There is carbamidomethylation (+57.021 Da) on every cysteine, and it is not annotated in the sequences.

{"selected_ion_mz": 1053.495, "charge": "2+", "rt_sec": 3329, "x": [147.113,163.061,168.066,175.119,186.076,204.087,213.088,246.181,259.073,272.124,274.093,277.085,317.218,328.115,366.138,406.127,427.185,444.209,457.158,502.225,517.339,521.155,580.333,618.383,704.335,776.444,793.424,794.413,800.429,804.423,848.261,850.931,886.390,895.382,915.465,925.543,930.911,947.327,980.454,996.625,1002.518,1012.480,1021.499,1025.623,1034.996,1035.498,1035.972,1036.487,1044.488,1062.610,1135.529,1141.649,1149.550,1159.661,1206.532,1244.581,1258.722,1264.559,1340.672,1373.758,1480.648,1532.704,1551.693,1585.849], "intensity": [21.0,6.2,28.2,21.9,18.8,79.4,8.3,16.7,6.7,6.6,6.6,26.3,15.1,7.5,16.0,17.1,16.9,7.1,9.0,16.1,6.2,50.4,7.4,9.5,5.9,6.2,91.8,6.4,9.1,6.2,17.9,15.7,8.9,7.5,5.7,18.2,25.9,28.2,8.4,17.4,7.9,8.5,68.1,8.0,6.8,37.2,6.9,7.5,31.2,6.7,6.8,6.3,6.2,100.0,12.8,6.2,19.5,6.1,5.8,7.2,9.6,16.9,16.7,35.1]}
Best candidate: M[+15.9949]EEDPDDVPHGHITSLAVK [secure, 99%]
Mods: oxidation on M1; Calculated mass: 2104.9735 Da; Intensity explained: 63%; Cleavages seen: 13 of 18; Taxon: Homo sapiens; Observed mass: 2104.975 Da
Matched peaks:
* 147.11 = y(1)
* 246.18 = y(2)
* 317.22 = y(3)
* 517.34 = y(5)
* 618.38 = y(6)
* 925.54 = y(9)
* 1062.61 = y(10)
* 1159.66 = y(11)
* 580.33 = y(11)^2
* 1258.72 = y(12)
* 1373.76 = y(13)
* 1585.85 = y(15)
* 793.42 = y(15)^2
* 850.93 = y(16)^2
* 915.47 = y(17)^2
* 277.09 = b(2)
* 406.13 = b(3)
* 521.16 = b(4)
* 848.26 = b(7)
* 947.33 = b(8)
* 895.38 = b(16)^2
* 930.91 = b(17)^2
* 980.45 = b(18)^2
* 1141.65 = y(11)-18
* 213.09 = b(2)-64
* 259.07 = b(2)-18
* 457.16 = b(4)-64
* 886.39 = b(16)-18^2
* 1021.50 = p-64^2
* 1044.49 = p-18^2
* 328.12 = internal-DPD
* 427.19 = internal-PDDV

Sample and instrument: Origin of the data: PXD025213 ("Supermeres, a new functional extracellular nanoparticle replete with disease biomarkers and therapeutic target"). The origin of the sample is Homo sapiens. Proteins were cut into peptides with trypsin. Spectra from Q Exactive Plus, fragmentation method HCD.